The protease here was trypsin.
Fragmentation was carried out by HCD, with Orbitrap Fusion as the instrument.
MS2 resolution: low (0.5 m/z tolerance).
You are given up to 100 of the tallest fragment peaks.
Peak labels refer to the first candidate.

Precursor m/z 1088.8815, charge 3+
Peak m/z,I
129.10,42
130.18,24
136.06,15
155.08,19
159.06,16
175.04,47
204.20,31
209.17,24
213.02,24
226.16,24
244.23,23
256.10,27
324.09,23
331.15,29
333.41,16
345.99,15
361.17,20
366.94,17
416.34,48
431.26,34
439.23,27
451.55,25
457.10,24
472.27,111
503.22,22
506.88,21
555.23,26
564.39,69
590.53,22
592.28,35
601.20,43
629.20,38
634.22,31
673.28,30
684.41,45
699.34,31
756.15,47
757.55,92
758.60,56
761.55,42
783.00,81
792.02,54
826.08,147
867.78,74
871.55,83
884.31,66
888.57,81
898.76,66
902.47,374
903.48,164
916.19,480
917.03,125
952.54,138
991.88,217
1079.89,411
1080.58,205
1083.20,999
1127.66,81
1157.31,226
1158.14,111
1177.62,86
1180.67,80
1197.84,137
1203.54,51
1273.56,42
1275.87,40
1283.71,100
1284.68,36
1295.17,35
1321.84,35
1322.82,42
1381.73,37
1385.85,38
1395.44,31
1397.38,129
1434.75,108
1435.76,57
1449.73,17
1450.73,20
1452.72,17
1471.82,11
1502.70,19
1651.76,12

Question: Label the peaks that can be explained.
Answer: {"175.04": "y1 +R", "472.27": "y4 +PLS", "601.20": "y5 +E", "952.54": "y8 +HTI", "757.55": "y13²⁺", "826.08": "y14²⁺ +H", "1197.84": "y20²⁺", "256.10": "b2 +VR", "699.34": "b6", "871.55": "b8 +GD", "1385.85": "b12", "991.88": "b17²⁺", "1157.31": "b20²⁺ +SED", "1397.38": "b24²⁺", "244.23": "y2-H2O", "1381.73": "y12-NH3", "1283.71": "y11 or y22²⁺", "1083.20": "precursor-H2O³⁺", "159.06": "W immonium"}

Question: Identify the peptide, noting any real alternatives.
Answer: VRTTLKGDQSWITKHDDSEDHTIEPLSR
How sure: 99%

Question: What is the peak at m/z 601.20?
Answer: The ion y5 accounts for m/z 601.20: the last 5 residues (EPLSR), charge 1+.

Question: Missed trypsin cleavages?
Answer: Yes, 3: after R2, K6 and K14.